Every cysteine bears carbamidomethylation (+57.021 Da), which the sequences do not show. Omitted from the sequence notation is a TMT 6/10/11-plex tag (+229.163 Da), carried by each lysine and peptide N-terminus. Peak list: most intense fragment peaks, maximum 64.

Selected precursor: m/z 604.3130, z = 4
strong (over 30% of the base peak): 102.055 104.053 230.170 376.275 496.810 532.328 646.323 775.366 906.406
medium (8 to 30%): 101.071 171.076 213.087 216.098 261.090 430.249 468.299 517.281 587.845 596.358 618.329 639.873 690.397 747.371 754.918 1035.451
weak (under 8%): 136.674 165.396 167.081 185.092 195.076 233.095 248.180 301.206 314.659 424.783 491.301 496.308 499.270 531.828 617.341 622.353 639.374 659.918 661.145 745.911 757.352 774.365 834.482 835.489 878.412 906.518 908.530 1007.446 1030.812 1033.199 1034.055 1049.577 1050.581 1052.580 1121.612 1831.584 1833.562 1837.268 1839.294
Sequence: AESEEMETSQAGSKDK
Match confidence: very strong
Modified residues: only the fixed ones
Molecular formula: C91[13C]12H171N22[15N]3O38S
Theoretical neutral mass: 2413.2251 Da
Matched intensity: 82%
Cleavages seen: 15 of 15
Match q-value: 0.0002
Protein match: Heat shock 70 kDa protein 4 (Hspa4, Q61316)
Residues: 546-561
Protein's organism: Mus musculus
Neutral mass: 2413.223 Da
Order taken from the database: none
Interpreted peaks: 101.071 imm. Q, 102.055 imm. E, 104.053 imm. M, 216.098 internal-SQ, 230.170 whole tag, 233.095 internal-EM-CO, 261.090 internal-EM, 301.206 b1, 376.275 y1, 424.783 y3++, 430.249 b2, 468.299 y4++, 491.301 y2, 496.810 y5++, 499.270 b3-H2O, 517.281 b3, 532.328 y6++, 587.845 y7-NH3++, 596.358 y7++, 617.341 internal-GSKD, 618.329 a4, 639.873 y8++, 646.323 b4, 690.397 y9++, 745.911 y10-H2O++, 747.371 a5, 754.918 y10++, 757.352 b5-H2O, 775.366 b5, 878.412 a6, 906.406 b6, 1035.451 b7

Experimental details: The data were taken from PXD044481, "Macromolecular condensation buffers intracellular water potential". The biological material was derived from Mus musculus. Primary mouse lung fibroblasts were adapted for two weeks to different temperatures and medium osmolarities to study proteome and phosphoproteome adaptation to changes in water potential. Ten samples (five conditions in duplicate) were TMT-labelled, pooled and fractionated. Experimental condition: material: primary lung fibroblasts; tmt channels: control, hypoosmotic, hyperosmotic, low temperature, high temperature (duplicates) mixed in one run. The proteins were cleaved with trypsin. Spectra from Q Exactive, fragmentation method HCD.